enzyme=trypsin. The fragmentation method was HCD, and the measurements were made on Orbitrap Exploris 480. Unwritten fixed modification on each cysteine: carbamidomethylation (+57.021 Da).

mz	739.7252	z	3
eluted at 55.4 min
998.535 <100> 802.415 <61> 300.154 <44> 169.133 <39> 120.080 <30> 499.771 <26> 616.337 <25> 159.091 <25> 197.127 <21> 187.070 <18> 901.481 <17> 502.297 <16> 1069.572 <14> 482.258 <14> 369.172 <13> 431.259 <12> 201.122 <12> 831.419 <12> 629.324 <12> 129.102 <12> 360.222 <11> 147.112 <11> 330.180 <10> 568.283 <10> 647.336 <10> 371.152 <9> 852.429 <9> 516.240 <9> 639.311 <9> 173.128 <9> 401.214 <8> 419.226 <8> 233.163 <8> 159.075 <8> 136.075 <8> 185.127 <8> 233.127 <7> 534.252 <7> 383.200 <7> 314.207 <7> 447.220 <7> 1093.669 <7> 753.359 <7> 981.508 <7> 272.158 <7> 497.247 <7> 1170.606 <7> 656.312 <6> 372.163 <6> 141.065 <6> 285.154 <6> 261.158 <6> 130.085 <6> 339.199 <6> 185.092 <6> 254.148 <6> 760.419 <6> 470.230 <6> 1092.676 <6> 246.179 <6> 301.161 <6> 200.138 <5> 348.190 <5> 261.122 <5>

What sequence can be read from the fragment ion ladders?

From precursor m/z 739.7252 and charge 3+, the neutral mass comes to 2216.154 Da.

y series from the C-terminal end, starting value H2O + H+ (19.018):
y1 147.112: +128.094 = K
y2 246.179: +99.067 = V
y3 360.222: +114.043 = N
y4 431.259: +71.037 = A
y5 502.297: +71.038 = A
y6 616.337: +114.040 = N
y7 802.415: +186.078 = W
y8 901.481: +99.066 = V
y9 998.535: +97.054 = P
y10 1069.572: +71.037 = A
The last y ion falls 1147.59 short of MH+, which corresponds to a gap of unknown composition

Beginning at a proton (1.007), read the b ions from the N-terminus:
b 187.070: +186.063 = possibly W, or A + D, or E + G
b 300.154: +113.084 = L/I
b 447.220: +147.066 = F
b 534.252: +87.032 = S
b 647.336: +113.084 = L/I
b 760.419: +113.083 = L/I

Across the two ladders, b 760.419 to the complement of y 1069.572: 388.18 = a gap of unknown composition

From these steps alone: {186.063}LFSLL{388.18}APVWNAANVK. Read L as L or I.

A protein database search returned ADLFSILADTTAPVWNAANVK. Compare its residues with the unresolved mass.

186.063: AD, 186.064 by calculation
388.18: ADTT, 388.159 by calculation
Whole peptide: calculated 2216.148 Da, measured 2216.154.

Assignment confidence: 99%
Ion assignments: 120.080 [immonium F]; 129.102 [y1-H2O]; 130.085 [y1-NH3]; 147.112 [y1]; 159.075 [a2]; 159.091 [immonium W]; 169.133 [int. PV-CO]; 173.128 [int. SI-CO]; 185.127 [int. LA]; 187.070 [b2]; 197.127 [int. PV]; 201.122 [int. SI]; 233.163 [int. LF-CO]; 246.179 [y2]; 261.158 [int. LF]; 272.158 [a3]; 285.154 [int. ANV]; 300.154 [b3]; 314.207 [int. SIL]; 330.180 [int. LFS-H2O]; 348.190 [int. LFS]; 360.222 [y3]; 372.163 [int. WNA]; 419.226 [a4]; 431.259 [y4]; 447.220 [b4]; 497.247 [int. PVWN]; 499.771 [y9(2+)]; 502.297 [y5]; 516.240 [b5-H2O]; 534.252 [b5]; 568.283 [int. PVWNA]; 616.337 [y6]; 629.324 [b6-H2O]; 647.336 [b6]; 760.419 [b7]; 802.415 [y7]; 901.481 [y8]; 981.508 [y9-NH3]; 998.535 [y9]; 1069.572 [y10]